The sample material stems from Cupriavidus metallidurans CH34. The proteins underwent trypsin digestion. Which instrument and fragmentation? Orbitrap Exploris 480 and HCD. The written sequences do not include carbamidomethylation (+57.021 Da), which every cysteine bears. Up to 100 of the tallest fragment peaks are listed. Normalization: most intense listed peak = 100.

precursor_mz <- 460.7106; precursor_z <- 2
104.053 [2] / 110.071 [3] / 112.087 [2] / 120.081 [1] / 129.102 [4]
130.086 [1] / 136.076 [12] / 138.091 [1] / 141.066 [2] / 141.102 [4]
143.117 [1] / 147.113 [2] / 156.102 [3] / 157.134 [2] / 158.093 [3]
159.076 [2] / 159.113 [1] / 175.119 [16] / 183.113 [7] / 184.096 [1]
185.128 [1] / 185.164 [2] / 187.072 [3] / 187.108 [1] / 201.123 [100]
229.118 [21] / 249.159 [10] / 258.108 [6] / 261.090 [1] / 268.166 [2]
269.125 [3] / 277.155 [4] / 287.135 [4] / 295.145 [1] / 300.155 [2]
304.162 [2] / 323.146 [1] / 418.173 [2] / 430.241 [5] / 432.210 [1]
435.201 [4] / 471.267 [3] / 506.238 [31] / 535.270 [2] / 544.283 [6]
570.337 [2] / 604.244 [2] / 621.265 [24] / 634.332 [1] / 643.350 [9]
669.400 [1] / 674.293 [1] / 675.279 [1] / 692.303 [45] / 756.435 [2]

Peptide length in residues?
8 residues in total.

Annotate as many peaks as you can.
104.053 -> immonium M, 112.087 -> immonium R-17, 157.134 -> internal-LA-28, 158.093 -> y_1-17, 159.076 -> internal-AD-28, 175.119 -> y_1, 185.128 -> internal-LA, 187.072 -> internal-AD, 201.123 -> a_2, 229.118 -> b_2, 258.108 -> internal-ADA, 261.090 -> internal-ME, 287.135 -> y_2-17, 300.155 -> b_3, 304.162 -> y_2, 418.173 -> y_3-17, 435.201 -> y_3, 506.238 -> y_4, 604.244 -> y_5-17, 621.265 -> y_5, 674.293 -> y_6-18, 675.279 -> y_6-17, 692.303 -> y_6

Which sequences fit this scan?
DLADAMER
Confidence: very high

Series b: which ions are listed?
b2 and b3.

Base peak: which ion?
m/z 201.123 is a_2: the first 2 residues (DL), charge 1+, minus CO.

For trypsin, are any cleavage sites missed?
No missed cleavages.